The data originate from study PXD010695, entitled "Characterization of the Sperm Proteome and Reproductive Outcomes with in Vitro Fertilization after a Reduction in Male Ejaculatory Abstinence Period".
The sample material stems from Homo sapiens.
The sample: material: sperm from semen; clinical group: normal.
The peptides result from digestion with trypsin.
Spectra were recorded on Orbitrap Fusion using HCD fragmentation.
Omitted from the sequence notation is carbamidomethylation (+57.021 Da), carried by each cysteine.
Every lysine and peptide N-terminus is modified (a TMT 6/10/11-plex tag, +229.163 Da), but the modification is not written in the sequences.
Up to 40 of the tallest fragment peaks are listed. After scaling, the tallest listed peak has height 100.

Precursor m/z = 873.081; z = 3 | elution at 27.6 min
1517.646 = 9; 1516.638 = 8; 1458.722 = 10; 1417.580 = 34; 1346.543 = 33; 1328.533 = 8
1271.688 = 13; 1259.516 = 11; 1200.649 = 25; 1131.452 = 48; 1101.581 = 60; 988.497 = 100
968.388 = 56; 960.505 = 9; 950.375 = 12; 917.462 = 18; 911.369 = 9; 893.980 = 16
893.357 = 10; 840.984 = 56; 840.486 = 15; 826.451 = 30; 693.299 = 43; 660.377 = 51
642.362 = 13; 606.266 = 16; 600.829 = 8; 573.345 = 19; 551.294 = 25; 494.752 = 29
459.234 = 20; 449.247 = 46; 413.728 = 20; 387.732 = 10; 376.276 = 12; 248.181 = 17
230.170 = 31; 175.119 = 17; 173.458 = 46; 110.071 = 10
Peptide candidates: {"LTESPCALVASQYGW(diox)SGNMER": 0.90}
Elemental formula: C108[13C]4H174N29[15N]O38S2; Bond coverage: 14 of 20; Stretches of unproven order: L1-E3, P5-C6, G17-E20
Assignments: {"175.119": "y1", "230.170": "tag ion", "573.345": "b3", "606.266": "y5", "642.362": "b4-H2O", "660.377": "b4", "693.299": "y6", "893.357": "y7-H2O", "911.369": "y7", "917.462": "b6", "950.375": "y8-H2O", "960.505": "a7", "968.388": "y8", "988.497": "b7", "1101.581": "b8", "1131.452": "y9", "1200.649": "b9", "1259.516": "y10", "1271.688": "b10", "1328.533": "y11-H2O", "1346.543": "y11", "1417.580": "y12", "1516.638": "y13", "1517.646": "y13 isotope"}